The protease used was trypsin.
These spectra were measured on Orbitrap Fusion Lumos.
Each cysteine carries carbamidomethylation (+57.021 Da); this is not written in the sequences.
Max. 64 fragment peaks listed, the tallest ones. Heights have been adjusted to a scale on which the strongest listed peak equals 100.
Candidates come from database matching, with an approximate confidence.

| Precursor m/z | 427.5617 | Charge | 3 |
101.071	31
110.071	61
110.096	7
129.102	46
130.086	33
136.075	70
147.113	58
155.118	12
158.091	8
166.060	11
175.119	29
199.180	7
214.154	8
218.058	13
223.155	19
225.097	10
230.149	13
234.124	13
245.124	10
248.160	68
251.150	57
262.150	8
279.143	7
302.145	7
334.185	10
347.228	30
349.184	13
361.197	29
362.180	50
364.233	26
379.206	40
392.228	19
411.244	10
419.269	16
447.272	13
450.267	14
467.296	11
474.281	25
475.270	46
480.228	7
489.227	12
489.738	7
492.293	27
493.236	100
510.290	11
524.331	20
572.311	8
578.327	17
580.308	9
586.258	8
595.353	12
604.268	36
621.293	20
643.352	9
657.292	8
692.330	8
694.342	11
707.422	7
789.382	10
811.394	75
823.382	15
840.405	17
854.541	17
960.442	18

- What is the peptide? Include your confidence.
  QIHLPAQSGSSR
Confidence: very high, 99%
Runners-up: -

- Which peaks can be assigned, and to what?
  a1 (101.071) | H immonium (110.071) | y1-NH3 (158.091) | y1 (175.119) | a2 (214.154) | internal IH-CO (223.155) | y2-NH3 (245.124) | internal IH (251.150) | y2 (262.150) | y6-H2O(2+) (302.145) | y3 (349.184) | b3-H2O (361.197) | b3-NH3 (362.180) | internal IHL (364.233) | b3 (379.206) | b4-H2O (474.281) | b4-NH3 (475.270) | b4 (492.293) | y5 (493.236) | b5-NH3 (572.311) | y6-NH3 (604.268) | y6 (621.293) | b6-NH3 (643.352) | y7 (692.330) | y8 (789.382)

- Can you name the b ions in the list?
  b3 and b4.

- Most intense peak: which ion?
  The peak at m/z 493.236 is y5: the last 5 residues (SGSSR), charge 1+.